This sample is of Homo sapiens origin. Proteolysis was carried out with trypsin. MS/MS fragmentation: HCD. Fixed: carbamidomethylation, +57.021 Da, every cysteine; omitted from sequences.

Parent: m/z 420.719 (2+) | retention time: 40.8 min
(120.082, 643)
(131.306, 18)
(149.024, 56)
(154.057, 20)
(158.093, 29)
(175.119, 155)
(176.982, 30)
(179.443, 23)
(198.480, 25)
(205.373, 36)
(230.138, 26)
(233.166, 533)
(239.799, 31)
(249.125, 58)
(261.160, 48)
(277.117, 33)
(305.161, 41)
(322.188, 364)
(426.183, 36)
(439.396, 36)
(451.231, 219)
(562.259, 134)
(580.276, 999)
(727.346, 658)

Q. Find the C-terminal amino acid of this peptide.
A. Arginine, R.

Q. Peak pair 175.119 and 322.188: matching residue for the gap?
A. Gap 147.069: phenylalanine (F), residue mass 147.068.

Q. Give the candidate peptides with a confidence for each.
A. LFEEFR
Probability: 99%

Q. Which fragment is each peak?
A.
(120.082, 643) imm F
(131.306, 18) unknown
(149.024, 56) unknown
(154.057, 20) unknown
(158.093, 29) y1-NH3
(175.119, 155) y1
(176.982, 30) unknown
(179.443, 23) unknown
(198.480, 25) unknown
(205.373, 36) unknown
(230.138, 26) unknown
(233.166, 533) a2
(239.799, 31) unknown
(249.125, 58) internal FE-CO
(261.160, 48) b2
(277.117, 33) internal FE
(305.161, 41) y2-NH3
(322.188, 364) y2
(426.183, 36) unknown
(439.396, 36) unknown
(451.231, 219) y3
(562.259, 134) y4-H2O
(580.276, 999) y4
(727.346, 658) y5

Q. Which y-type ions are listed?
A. y1, y2, y3, y4 and y5.

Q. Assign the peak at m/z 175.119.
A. Assignment for m/z 175.119: y1, i.e. the last residue (R), charge 1+.